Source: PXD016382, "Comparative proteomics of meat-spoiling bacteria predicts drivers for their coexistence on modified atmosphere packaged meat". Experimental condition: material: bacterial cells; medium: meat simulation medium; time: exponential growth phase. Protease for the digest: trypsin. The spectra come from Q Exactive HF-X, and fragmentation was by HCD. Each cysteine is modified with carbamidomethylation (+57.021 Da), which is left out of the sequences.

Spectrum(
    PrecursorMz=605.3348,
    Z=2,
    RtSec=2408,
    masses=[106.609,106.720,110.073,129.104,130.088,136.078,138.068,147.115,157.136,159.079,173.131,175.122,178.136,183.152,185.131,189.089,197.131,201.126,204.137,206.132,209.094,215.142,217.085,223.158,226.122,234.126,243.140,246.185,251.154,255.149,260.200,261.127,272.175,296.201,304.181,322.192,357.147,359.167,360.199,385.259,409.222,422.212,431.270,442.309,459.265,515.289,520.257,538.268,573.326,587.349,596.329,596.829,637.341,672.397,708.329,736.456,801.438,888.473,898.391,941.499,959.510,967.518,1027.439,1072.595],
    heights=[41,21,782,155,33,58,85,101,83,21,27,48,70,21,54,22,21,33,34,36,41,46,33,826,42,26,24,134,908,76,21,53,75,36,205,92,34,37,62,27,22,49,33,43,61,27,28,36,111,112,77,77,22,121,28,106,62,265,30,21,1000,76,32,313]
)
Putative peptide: HLASEVGMLPR
Estimated confidence: 99%
Modified residues: none; Mass error: +17.7 ppm; Share of listed intensity explained: 74%; Bonds covered: 9 of 10; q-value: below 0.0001; Protein: Polyribonucleotide nucleotidyltransferase (pnp, A0A7Z8CYB3); Species: Carnobacterium divergens; Observed mass: 1208.655 Da; Residues whose order the peaks leave open: G7-M8
Assigned peaks:
Imm-H 110.073
LA-28 internal 157.136
AS internal 159.079
y_1 175.122
LA internal 185.131
SE-28 internal 189.089
SE internal 217.085
a_2 223.158
b_2 251.154
y_2-17 255.149
y_2 272.175
b_3-18 304.181
b_3 322.192
y_3 385.259
b_4 409.222
b_5-18 520.257
b_5 538.268
y_5 573.326
parent-18^2 596.329
parent-18^2 iso1 596.829
b_6 637.341
y_6 672.397
y_7 801.438
y_8 888.473
y_9-18 941.499
y_9 959.510
y_10 1072.595